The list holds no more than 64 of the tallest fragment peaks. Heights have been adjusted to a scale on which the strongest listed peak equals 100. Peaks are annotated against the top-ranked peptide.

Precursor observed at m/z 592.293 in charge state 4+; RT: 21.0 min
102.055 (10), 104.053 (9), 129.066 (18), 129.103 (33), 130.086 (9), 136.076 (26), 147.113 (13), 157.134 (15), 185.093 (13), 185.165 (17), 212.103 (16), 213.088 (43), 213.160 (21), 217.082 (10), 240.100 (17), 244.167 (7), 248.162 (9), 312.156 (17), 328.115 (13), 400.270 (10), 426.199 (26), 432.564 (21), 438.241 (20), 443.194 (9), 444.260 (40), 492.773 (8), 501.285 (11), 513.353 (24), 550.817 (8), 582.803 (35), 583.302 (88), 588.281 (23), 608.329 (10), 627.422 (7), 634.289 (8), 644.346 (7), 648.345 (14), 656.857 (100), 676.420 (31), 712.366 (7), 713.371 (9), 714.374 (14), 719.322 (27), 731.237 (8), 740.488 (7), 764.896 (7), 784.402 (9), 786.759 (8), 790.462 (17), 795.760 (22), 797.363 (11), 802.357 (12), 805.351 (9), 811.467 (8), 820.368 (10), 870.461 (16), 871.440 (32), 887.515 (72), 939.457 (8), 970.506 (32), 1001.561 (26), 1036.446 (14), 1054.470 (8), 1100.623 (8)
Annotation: 147.113 -> y1 +K; 244.167 -> y2 +P; 400.270 -> y3 +R; 513.353 -> y4 +I; 676.420 -> y5 +Y; 790.462 -> y6 +N; 887.515 -> y7 +P; 444.260 -> y7^2; 1001.561 -> y8 +N; 501.285 -> y8^2; 1100.623 -> y9 +V; 550.817 -> y9^2; 608.329 -> y10^2 +D; 656.857 -> y11^2 +P; 438.241 -> y11^3; 714.374 -> y12^2 +D; 764.896 -> y13^2 +T; 1054.470 -> b9; 129.103 -> y1-18; 130.086 -> y1-17; 492.773 -> y8-17^2; 648.345 -> y11-17^2; 240.100 -> b2-18; 588.281 -> b5-18; 719.322 -> b6-18; 820.368 -> b7-18; 1036.446 -> b9-18; 102.055 -> a1; 185.093 -> int DP-28; 212.103 -> int NP; 213.088 -> int DP; 217.082 -> int TD; 312.156 -> int PDV; 328.115 -> int DPD; 426.199 -> int PDVN; 104.053 -> imm(M); 136.076 -> imm(Y)
Shortlist:
1. EQYKGMTTDPDVNPNYIRPK | secure, 99%
PTMs: none; Calculated monoisotopic mass: 2365.1372 Da; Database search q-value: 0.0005; Residues the ladder does not order: E1-T7

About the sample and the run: The origin of the sample is Desulfofundulus sp. TPOSR. Recorded for this sample: strain: TPOSR (DSM 110707); genome: GCF_011393055.1; material: cells; treatment: lactate (20 mM) as electron donor; time: mid-exponential phase. For digestion, trypsin was used. Acquisition: HCD on Orbitrap Exploris 480.